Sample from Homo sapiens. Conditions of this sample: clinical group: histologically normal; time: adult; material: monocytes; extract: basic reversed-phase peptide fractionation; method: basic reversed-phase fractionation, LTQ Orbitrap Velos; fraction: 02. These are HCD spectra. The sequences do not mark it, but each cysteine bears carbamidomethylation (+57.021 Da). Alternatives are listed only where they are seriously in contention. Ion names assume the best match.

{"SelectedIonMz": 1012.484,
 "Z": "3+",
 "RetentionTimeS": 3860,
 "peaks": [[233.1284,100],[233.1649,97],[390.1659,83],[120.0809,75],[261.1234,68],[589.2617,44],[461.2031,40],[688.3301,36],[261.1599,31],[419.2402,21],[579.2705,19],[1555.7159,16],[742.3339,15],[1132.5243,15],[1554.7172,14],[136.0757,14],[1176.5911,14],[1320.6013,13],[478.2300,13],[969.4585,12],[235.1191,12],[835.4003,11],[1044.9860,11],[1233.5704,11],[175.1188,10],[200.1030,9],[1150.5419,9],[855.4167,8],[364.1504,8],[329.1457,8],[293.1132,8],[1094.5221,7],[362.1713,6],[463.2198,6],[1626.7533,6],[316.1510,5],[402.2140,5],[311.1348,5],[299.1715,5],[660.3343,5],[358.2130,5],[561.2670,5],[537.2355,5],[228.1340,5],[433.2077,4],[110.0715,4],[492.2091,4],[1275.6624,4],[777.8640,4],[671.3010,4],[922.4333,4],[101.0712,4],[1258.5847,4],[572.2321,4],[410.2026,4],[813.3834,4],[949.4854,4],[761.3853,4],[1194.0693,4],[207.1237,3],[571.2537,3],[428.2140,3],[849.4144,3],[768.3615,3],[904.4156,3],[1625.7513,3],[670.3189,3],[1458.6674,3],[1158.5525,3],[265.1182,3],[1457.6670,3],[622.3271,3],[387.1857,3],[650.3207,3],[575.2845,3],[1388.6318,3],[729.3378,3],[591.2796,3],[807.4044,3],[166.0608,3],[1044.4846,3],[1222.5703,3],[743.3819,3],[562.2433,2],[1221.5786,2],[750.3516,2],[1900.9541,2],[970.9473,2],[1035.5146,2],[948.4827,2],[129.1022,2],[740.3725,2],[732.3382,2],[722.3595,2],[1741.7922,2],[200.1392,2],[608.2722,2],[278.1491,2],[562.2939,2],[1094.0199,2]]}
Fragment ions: y1 (175.1188); y3 (419.2402); y4 (579.2705); y5 (742.3339); y6 (855.4167); y6^2 (428.2140); y7 (969.4585); y8 (1132.5243); y9 (1233.5704); y10 (1320.6013); y11 (1457.6670); y11^2 (729.3378); y12 (1554.7172); y12^2 (777.8640); y13 (1625.7513); y13^2 (813.3834); y16^2 (970.9473); y17^2 (1044.4846); y18^2 (1094.0199); b2 (261.1599); b3 (358.2130); b5 (650.3207); b7 (849.4144); b8 (948.4827); y3-NH3 (402.2140); y4-NH3 (562.2433); a2 (233.1649); a5 (622.3271); int(AQV) (299.1715); int(EAQ-H2O) (311.1348); int(SLD) (316.1510); int(EAQ) (329.1457); int(YEA) (364.1504); int(SLDA) (387.1857); int(PYE) (390.1659); int(PYEA) (461.2031); int(FSLD) (463.2198); int(YEAQ) (492.2091); int(PYEAQ) (589.2617); int(PYEAQV) (688.3301); immonium Q (101.0712); immonium H (110.0715); immonium F (120.0809); immonium Y (136.0757); y11 13C (1458.6674); y12 13C (1555.7159); y13 13C (1626.7533)
Candidate: FLPYEAQVFSLDAPHSTYNLYCPFR, 99%
PTMs: only the fixed ones; Molecular formula: C143H199N33O39S; Intensity explained: 64%; Protein match: Syntaxin-binding protein 2 (STXBP2, Q15833); Protein positions: 137-161; Precursor neutral mass: 3034.430 Da